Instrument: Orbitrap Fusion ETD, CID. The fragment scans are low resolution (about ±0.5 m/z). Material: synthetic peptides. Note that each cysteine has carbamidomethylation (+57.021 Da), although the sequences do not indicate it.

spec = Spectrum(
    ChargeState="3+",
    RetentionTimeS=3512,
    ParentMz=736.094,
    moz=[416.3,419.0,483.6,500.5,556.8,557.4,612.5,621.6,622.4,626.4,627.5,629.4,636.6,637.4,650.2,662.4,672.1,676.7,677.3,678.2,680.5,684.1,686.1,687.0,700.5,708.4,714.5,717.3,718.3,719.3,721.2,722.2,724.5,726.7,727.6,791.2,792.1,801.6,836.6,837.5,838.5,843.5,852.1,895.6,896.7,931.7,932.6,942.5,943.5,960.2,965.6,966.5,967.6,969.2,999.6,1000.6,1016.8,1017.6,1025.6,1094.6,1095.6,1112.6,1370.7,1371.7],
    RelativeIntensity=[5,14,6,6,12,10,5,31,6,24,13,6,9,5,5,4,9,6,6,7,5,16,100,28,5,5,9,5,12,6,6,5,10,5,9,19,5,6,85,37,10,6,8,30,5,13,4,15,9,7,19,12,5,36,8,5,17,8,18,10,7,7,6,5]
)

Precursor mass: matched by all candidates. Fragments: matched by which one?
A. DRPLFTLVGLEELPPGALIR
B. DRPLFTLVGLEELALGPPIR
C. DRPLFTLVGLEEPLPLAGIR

C
Counting the matched b and y ions gives 20 for A, 18 for B and 23 for C.

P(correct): 99%
Peak assignments:
ion	m/z
b12++	686.1
y8+	836.6
y8+ isotope	837.5
b11++	621.6
y6+	626.4
b14++	791.2
y9+	965.6
b19++	1016.8
b8+	942.5
y8++	419.0
b17++	931.7
y6+ isotope	627.5
y9+ isotope	966.5
b10++	556.8
y10+	1094.6
b8+ isotope	943.5
b9+	999.6
b10+	1112.6
b18++	960.2
b12+	1370.7
b5+	629.4
b9++	500.5
b7+	843.5
b9+ isotope	1000.6
b12+ isotope	1371.7
y4+	416.3